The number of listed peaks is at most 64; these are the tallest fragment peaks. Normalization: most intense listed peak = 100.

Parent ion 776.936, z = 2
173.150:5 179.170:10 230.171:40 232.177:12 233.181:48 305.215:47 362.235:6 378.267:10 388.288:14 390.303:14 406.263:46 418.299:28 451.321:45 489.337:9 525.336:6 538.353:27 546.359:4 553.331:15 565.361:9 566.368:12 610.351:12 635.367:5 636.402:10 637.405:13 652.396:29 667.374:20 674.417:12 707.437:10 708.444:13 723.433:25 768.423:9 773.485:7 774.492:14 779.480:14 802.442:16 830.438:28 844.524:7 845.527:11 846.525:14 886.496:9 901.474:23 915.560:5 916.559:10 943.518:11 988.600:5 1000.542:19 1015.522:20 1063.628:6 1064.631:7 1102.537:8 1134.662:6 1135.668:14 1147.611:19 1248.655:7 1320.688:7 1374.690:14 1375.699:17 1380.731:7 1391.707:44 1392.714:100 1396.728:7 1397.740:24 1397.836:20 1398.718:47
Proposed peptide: [TMTpro]-TFGGYANSK[TMTpro]
Confidence in the match: 0.99
Lower-ranked matches: none
Modified residues: a TMTpro tag on the N-terminus and a TMTpro tag on K9
Formula: C58[13C]14H111N13[15N]4O20
Cleavages seen: 8 of 8
Neutral mass: 1551.857 Da
Cleavage: one end was not made by the enzyme
Peaks accounted for: y1 451.32; y2 538.35; y3 652.40; y4 723.43; y5 886.50; y6 943.52; y7 1000.54; y8 1147.61; b1 406.26; b2 553.33; b3 610.35; b4 667.37; b5 830.44; b6 901.47; b7 1015.52; y3-17 635.37; a1 378.27; a2 525.34; a5 802.44; prec-17^2 768.42; intact tag 305.22

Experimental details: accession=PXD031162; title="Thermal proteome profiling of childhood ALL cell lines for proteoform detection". Sample origin: Homo sapiens. Sample conditions: material: cells; health: childhood B cell precursor acute lymphoblastic leukemia; extract: soluble protein after heat treatment; fraction: 56. The peptides come from proteins digested with trypsin. The fragmentation method was HCD, and the measurements were made on Q Exactive HF.